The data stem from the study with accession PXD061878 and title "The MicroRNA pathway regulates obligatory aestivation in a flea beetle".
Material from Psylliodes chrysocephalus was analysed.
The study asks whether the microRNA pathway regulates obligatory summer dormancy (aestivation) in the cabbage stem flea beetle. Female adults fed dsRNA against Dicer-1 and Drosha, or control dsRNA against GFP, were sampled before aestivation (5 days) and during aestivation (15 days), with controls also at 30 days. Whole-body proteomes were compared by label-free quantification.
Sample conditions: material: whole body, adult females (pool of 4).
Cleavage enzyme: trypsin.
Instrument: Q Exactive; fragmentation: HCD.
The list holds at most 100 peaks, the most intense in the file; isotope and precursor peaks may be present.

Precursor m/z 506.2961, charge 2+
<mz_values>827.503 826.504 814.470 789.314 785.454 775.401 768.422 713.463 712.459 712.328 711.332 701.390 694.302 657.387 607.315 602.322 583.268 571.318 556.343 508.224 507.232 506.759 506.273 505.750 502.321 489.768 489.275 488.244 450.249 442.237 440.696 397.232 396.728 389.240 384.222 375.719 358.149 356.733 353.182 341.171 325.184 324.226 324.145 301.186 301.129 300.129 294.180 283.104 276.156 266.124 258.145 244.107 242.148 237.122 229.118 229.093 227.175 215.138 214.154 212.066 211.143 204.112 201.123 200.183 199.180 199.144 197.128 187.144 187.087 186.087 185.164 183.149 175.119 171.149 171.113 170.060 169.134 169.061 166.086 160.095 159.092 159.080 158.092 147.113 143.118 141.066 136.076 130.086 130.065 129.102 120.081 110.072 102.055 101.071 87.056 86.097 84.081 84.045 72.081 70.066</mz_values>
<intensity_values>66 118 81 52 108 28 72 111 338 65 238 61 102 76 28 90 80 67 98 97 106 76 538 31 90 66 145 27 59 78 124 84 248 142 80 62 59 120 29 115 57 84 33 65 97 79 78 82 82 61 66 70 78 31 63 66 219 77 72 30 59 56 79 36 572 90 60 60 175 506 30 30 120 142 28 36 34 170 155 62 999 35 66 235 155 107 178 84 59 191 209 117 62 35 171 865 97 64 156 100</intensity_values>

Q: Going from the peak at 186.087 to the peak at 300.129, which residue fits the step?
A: A residue mass of 114.043, that of asparagine (N), matches the observed gap of 114.042.

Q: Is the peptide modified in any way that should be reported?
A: No.

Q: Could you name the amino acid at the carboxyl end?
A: Lysine, written K.

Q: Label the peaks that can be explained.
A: 147.113 y1 +K; 276.156 y2 +E; 389.240 y3 +L; 502.321 y4 +I; 712.459 y6 +PI; 356.733 y6^2+; 826.504 y7 +N; 186.087 b2 +AN; 300.129 b3 +N; 129.102 y1-18; 130.086 y1-17; 258.145 y2-18; 169.061 b2-17; 283.104 b3-17; 158.092 a2; 324.226 internal PII; 325.184 internal NPI; 70.066 immonium P; 84.045 immonium E-18; 84.081 immonium K-17; 86.097 immonium L/I; 87.056 immonium N; 102.055 immonium E; 713.463 y6 13C; 827.503 y7 13C

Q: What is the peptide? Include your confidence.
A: ANNPIILEK
Confidence: very high, 99%
Close rivals: none found

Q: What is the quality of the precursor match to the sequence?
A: Computed m/z 506.2953, giving +1.6 ppm error.

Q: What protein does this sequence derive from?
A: Pyridoxal phosphate homeostasis protein (PSYICH_LOCUS14875, A0A9P0D9E5), residues 83 to 91.

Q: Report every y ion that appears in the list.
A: y1, y2, y3, y4, y6 and y7.

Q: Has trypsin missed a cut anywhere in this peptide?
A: No, none.